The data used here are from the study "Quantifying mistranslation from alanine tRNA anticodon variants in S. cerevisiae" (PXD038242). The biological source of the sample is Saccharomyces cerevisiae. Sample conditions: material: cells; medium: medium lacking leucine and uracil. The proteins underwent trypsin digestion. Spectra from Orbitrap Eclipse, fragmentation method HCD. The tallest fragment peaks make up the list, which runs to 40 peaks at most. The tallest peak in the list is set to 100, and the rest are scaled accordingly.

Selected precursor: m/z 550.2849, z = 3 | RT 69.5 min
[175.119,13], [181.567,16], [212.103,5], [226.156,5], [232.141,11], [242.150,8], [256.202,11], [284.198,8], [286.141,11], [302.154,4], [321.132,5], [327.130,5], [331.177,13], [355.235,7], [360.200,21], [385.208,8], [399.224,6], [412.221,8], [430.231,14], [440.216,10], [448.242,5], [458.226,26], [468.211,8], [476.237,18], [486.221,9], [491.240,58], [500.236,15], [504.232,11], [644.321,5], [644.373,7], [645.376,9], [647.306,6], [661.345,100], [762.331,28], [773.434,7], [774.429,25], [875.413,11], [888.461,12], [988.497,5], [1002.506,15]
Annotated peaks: y(1) +R at 175.119, y(2) +G at 232.141, y(3) +Q at 360.200, y(4) +M at 491.240, y(5) +K(+42.01) at 661.345, y(5)++ at 331.177, y(6) +I at 774.429, b(2) +K(+42.01)D at 286.141, b(3) +V at 385.208, b(4) +D at 500.236, b(5) +F at 647.306, b(6) +D at 762.331, b(7) +L at 875.413, b(8) +I at 988.497, y(5)-NH3 at 644.321, internal IK(+42.01)-CO at 256.202, internal IK(+42.01) at 284.198, internal K(+42.01)M at 302.154
Call: K(+42.01)DVDFDLIK(+42.01)MQGR - 0.85
Mods: acetylation on K1 and acetylation on K9 | Formula: C72H117N19O23S | Intensity explained: 62% | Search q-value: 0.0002 | Protein: T-complex protein 1 subunit epsilon (CCT5, P40413) | Protein positions: 217-229 | Residues whose order the peaks leave open: K1-D2